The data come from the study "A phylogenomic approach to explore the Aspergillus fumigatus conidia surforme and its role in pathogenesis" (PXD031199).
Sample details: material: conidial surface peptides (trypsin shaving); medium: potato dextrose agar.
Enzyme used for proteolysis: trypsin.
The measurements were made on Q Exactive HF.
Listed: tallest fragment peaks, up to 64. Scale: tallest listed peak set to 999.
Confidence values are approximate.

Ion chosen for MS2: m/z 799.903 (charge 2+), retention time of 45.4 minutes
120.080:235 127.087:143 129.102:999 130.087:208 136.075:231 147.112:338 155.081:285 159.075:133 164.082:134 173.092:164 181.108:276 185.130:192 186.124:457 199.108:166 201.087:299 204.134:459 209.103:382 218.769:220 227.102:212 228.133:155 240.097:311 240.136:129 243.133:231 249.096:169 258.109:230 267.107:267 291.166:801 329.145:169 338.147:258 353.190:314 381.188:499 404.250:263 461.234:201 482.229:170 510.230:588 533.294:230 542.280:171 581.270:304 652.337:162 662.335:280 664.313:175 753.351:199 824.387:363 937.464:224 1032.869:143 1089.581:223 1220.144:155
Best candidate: ATAHEATAAIEELSGK [very strong]
Explained intensity: 72%
Cleavages seen: 12 of 15
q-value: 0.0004
Measured neutral mass: 1597.791 Da
Peptide ends: one end was not made by the enzyme
Order not shown by the fragments: A1-T2, A3-H4, T7-A8
Fragment ions:
120.080 235 ?
127.087 143 ?
129.102 999 y1-H2O+
130.087 208 y1-NH3+
136.075 231 ?
147.112 338 y1+
155.081 285 b2-H2O+
159.075 133 ?
164.082 134 ?
173.092 164 b2+
181.108 276 internal AH-CO
185.130 192 internal AI
186.124 457 y2-H2O+
199.108 166 ?
201.087 299 internal EA
204.134 459 y2+
209.103 382 internal AH
218.769 220 ?
227.102 212 ?
228.133 155 ?
240.097 311 ?
240.136 129 ?
243.133 231 internal IE
249.096 169 internal HE-H2O
258.109 230 ?
267.107 267 internal HE
291.166 801 y3+
329.145 169 ?
338.147 258 internal AHE
353.190 314 a4+
381.188 499 b4+
404.250 263 y4+
461.234 201 ?
482.229 170 ?
510.230 588 b5+
533.294 230 y5+
542.280 171 ?
581.270 304 b6+
652.337 162 ?
662.335 280 y6+
664.313 175 ?
753.351 199 b8+
824.387 363 b9+
937.464 224 b10+
1032.869 143 ?
1089.581 223 y11+
1220.144 155 ?